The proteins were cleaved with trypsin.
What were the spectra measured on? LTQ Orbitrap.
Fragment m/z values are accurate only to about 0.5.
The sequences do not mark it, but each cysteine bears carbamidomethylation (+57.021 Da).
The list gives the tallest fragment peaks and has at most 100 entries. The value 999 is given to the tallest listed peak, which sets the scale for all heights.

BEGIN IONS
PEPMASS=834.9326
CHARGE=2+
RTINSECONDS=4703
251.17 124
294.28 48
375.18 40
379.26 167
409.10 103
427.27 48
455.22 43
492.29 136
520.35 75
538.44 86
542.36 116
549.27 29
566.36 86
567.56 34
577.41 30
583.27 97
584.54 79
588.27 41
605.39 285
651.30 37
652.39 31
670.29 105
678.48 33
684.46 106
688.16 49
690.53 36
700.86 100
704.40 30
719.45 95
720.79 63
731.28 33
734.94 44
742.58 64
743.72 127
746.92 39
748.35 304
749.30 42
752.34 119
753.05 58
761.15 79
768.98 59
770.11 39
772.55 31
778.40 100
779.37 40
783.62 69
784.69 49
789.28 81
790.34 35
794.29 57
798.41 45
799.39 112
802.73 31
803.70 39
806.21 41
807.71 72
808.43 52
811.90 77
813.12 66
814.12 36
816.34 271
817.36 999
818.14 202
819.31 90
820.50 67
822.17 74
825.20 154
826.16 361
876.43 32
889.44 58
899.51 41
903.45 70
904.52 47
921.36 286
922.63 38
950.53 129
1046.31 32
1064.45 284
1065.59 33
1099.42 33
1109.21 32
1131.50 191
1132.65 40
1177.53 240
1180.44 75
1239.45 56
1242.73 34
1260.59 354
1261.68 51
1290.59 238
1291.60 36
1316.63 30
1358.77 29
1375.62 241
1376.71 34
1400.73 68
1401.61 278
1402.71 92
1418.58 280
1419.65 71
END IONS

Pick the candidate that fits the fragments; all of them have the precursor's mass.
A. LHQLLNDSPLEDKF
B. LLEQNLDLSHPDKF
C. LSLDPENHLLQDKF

Select A (LHQLLNDSPLEDKF). Count the b and y ions that match: 23 for A, 8 for B and 12 for C.

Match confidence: confident, 99%
Matched peaks: 817.36 b7-17 or y7-18, 826.16 precursor-18^2, 1260.59 b11, 748.35 y6, 921.36 b8, 605.39 b5, 1064.45 y9, 1418.58 y12, 1401.61 y12-17, 816.34 b7-18, 1375.62 b12, 1177.53 y10, 1290.59 y11, 1131.50 b10, 379.26 b3, 492.29 b4, 950.53 y8, 251.17 b2, 752.34 b13^2, 409.10 y3, 778.40 y13^2, 700.86 y12-18^2, 719.45 b6, 1402.71 y12-17+i, 566.36 b10^2, 1419.65 y12+i, 903.45 b8-18, 1400.73 y12-18, 1261.68 b11+i, 294.28 y2, 749.30 y6+i, 588.27 b5-17, 1132.65 b10+i, 651.30 y5, 1291.60 y11+i, 1376.71 b12+i, 1065.59 y9+i, 731.28 y6-17, 577.41 a5